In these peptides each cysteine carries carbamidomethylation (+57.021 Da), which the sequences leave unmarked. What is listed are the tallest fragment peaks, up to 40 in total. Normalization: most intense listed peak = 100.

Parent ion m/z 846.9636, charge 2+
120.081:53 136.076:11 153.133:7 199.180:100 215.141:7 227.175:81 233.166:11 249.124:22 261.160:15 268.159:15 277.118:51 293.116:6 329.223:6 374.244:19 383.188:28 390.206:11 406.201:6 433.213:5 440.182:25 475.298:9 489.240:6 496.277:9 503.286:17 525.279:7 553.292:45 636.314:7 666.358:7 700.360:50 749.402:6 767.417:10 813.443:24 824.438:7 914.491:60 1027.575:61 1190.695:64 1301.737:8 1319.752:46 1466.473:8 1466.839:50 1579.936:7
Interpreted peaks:
153.133 y1 +K(+6)
268.159 y2 +D
383.188 y3 +D
496.277 y4 +I
553.292 y5 +G
700.360 y6 +F
813.443 y7 +L
914.491 y8 +T
1027.575 y9 +L
227.175 b2 +LL
374.244 b3 +F
503.286 b4 +E
666.358 b5 +Y
199.180 a2
475.298 a4
215.141 internal LT
233.166 internal LF-CO
249.124 internal FE-CO
261.160 internal LF
277.118 internal FE
293.116 internal EY
390.206 internal LFE
406.201 internal EYL
433.213 internal FGID
440.182 internal FEY
120.081 imm. F
136.076 imm. Y
Ranking:
1) LLFEYLTLFGIDDK(+6) 99%
Mass error: +0.5 ppm | Matched intensity: 76% | Protein match: Histidine--tRNA ligase, cytoplasmic (HARS1, P12081) | Residues: 304-317 | Organism: Homo sapiens | Precursor neutral mass: 1691.913 Da | Residues the ladder does not order: none

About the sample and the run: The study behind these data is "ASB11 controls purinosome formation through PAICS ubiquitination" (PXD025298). The sample comes from Homo sapiens. Experimental condition: material: kidney cells; treatment: proteasome inhibitor MG132; dose: 1 mM; time: 16 hours; medium: SILAC DMEM with 10% dialyzed fetal bovine serum; extract: K-ε-GG ubiquitin remnant peptide enrichment; method: SILAC (heavy Arg10/Lys6 vs light), Orbitrap Elite; silac mix: ASB11 overexpression (heavy) vs empty vector (light). Proteolysis was carried out with trypsin. MS/MS fragmentation: HCD.